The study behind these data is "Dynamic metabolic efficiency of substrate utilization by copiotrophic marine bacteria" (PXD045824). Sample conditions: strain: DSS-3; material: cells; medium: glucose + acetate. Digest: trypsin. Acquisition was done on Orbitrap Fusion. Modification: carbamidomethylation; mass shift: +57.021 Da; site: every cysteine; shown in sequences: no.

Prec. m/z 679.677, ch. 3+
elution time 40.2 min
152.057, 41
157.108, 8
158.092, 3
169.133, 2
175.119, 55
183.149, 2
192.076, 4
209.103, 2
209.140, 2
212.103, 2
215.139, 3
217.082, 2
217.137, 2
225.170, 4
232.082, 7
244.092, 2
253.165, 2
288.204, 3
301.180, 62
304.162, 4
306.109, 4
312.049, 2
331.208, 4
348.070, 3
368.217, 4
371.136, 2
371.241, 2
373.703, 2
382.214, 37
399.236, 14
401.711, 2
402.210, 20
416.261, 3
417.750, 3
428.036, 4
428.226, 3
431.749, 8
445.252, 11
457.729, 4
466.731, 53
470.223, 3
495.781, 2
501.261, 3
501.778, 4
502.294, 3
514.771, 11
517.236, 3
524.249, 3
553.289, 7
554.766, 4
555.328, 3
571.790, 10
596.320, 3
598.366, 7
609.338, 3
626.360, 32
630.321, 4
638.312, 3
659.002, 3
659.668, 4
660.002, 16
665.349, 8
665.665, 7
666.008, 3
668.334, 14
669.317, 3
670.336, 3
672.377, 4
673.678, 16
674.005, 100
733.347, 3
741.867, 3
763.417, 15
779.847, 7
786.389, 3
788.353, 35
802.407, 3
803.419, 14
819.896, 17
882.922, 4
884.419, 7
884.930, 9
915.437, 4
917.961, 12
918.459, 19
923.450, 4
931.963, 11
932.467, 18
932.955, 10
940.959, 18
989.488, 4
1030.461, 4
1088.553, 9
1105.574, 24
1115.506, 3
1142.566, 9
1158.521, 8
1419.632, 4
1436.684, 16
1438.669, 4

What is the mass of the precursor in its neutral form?
It is 2036.009 Da, since (m/z − 1.00728) × 3 gives that value.

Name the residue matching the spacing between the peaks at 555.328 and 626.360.
The difference is 71.032, which corresponds to alanine (A), residue mass 71.037.

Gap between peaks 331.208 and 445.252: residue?
The distance between the peaks is 114.044, which fits the residue mass of asparagine (N), 114.043.

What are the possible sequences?
#1 RIEGVAHVQDESDRNGVR: 99%

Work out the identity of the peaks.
[(157.11, "y1-H2O"), (158.09, "y1-NH3"), (175.12, "y1"), (209.10, "internal-AH"), (217.08, "internal-ES"), (244.09, "internal-QD"), (253.17, "b2-NH3"), (301.18, "y5 2+"), (331.21, "y3"), (371.24, "a3"), (373.70, "b7-NH3 2+"), (382.21, "b7 2+"), (399.24, "b3"), (402.21, "y7 2+"), (428.23, "y4-NH3"), (431.75, "b8 2+"), (445.25, "y4"), (457.73, "y8-H2O 2+"), (466.73, "y8 2+"), (495.78, "b9 2+"), (524.25, "y9 2+"), (553.29, "b10 2+"), (555.33, "b5"), (598.37, "a6"), (609.34, "b6-NH3"), (626.36, "b6"), (673.68, "precursor-H2O 3+"), (674.01, "precursor-NH3 3+"), (733.35, "y13-NH3 2+"), (741.87, "y13 2+"), (763.42, "b7"), (786.39, "y7-NH3"), (803.42, "y7"), (819.90, "y15 2+"), (884.42, "y16 2+"), (915.44, "y8-NH3"), (923.45, "b17-NH3 2+"), (931.96, "b17 2+"), (932.47, "y8"), (940.96, "y17 2+"), (1030.46, "y9-NH3"), (1088.55, "b10-NH3"), (1105.57, "b10"), (1158.52, "y10-NH3"), (1419.63, "b13-NH3"), (1436.68, "b13")]

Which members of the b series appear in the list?
b3, b5, b6, b7, b8, b9, b10, b13 and b17.

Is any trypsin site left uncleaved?
2; cleavage was missed after R1 and R14.

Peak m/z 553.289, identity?
For m/z 553.289, the assignment is b10 2+: the first 10 residues (RIEGVAHVQD), charge 2+.

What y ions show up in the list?
y1, y3, y4, y5, y7, y8, y9, y13, y15, y16 and y17.